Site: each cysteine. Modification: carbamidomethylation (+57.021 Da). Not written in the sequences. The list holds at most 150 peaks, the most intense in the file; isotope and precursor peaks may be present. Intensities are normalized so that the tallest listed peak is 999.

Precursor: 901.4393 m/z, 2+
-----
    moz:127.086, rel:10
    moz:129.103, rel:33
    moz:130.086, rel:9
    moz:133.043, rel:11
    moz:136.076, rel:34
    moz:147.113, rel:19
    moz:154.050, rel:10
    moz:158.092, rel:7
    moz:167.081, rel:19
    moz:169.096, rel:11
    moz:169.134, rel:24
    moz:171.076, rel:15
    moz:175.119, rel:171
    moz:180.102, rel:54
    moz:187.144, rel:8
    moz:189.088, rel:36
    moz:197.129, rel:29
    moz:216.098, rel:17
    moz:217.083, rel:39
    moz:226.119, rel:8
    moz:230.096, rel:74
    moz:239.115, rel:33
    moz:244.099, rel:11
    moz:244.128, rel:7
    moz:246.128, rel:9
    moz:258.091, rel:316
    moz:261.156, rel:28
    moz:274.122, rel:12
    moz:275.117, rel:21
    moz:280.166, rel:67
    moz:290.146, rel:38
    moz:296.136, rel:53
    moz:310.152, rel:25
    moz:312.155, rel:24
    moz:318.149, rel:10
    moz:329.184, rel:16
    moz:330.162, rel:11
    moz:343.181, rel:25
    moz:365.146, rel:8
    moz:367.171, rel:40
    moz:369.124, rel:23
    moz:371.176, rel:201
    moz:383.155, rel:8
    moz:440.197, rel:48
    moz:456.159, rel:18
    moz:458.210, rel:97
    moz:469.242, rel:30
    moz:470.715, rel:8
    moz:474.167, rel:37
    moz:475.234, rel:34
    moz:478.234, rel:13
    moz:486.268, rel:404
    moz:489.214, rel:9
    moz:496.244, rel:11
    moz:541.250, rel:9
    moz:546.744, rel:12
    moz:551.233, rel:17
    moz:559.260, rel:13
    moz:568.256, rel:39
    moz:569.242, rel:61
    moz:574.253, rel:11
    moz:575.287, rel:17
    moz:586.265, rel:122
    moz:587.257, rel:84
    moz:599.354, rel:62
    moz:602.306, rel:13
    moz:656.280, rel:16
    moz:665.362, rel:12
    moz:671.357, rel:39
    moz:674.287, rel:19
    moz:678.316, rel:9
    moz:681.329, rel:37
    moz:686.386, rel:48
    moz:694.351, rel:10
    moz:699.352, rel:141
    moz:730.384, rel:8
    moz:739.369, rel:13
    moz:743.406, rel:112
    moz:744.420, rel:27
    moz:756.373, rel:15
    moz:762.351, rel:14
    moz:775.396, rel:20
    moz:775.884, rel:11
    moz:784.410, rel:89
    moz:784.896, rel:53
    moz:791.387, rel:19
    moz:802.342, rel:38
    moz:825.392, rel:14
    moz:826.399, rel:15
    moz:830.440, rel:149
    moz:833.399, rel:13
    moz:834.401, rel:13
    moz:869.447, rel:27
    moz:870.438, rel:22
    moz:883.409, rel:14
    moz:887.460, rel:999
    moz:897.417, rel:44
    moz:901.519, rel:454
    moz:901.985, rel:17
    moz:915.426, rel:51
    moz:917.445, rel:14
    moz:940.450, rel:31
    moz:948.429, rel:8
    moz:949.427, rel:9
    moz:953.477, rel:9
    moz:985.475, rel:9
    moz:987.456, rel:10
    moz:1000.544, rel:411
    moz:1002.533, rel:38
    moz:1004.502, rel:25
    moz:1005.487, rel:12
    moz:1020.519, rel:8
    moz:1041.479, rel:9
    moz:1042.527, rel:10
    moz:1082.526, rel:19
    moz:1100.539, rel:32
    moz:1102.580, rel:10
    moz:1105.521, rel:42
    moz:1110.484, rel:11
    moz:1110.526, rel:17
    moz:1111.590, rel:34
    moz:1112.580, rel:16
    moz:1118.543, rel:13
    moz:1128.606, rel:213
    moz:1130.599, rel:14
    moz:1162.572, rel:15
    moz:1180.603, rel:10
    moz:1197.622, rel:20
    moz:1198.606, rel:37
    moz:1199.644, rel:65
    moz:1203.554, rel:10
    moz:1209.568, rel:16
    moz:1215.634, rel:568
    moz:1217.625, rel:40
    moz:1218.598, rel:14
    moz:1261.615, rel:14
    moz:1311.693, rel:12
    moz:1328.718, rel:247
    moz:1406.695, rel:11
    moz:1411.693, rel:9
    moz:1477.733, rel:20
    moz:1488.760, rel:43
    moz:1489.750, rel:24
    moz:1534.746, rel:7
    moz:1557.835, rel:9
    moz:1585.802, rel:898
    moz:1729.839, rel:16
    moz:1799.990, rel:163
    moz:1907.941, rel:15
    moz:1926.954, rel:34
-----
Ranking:
1. SEPCLSQIGSGSLPVDR (99%)
Modifications: only the fixed ones; Molecular formula: C74H124N22O28S; Monoisotopic mass: 1800.8676 Da; Mass error: -2.0 ppm; Intensity explained: 71%; Bond coverage: 14 of 16; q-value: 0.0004; Source protein: L-seryl-tRNA(Sec) selenium transferase (selA, A0A7H8UCV8); Position in protein: 385-401; Protein's organism: Enterobacter cloacae; Order not shown by the fragments: S1-E2, P14-V15
Peak assignments:
887.460  y9
1585.802  y15
1215.634  y12
1000.544  y10
486.268  y4
258.091  internal-PC
1328.718  y13
1128.606  y11
371.176  internal-PCL
175.119  y1
830.440  y8
699.352  internal-PCLSQI
586.265  internal-PCLSQ
743.406  y7
458.210  internal-PCLS
587.257  b5
230.096  internal-PC-CO
599.354  y5
569.242  b5-H2O
784.896  y15-NH3(2+)
915.426  b8
686.386  y6
897.417  b8-H2O
1488.760  y14
217.083  b2
802.342  b7
290.146  y2
474.167  b4
1198.606  y12-NH3
189.088  a2
469.242  y4-NH3
197.129  internal-PV
869.447  y9-H2O
744.420  y7 M+1
169.134  internal-PV-CO
1489.750  y14 M+1
312.155  internal-PVD
870.438  y9-NH3
1197.622  y12-H2O
674.287  b6
456.159  b4-H2O
216.098  internal-SQ
329.184  internal-LSQ
559.260  a5
274.122  internal-CL
1311.693  y13-NH3
133.043  imm(C(cam))
489.214  internal-CLSQ
1041.479  b10-H2O
246.128  internal-CL-CO
158.092  y1-NH3

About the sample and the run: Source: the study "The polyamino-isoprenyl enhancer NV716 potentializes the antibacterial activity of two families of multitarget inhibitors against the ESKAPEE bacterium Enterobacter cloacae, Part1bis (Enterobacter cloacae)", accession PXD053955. Sample from Enterobacter cloacae. The sample: strain: ATCC 23355; material: cell lysate; extract: streptavidin enrichment of click-labelled proteins. Digestion enzyme: trypsin. Instrument: Q Exactive Plus. Where isotope peaks gave a fragment's charge, it was converted to its singly charged m/z.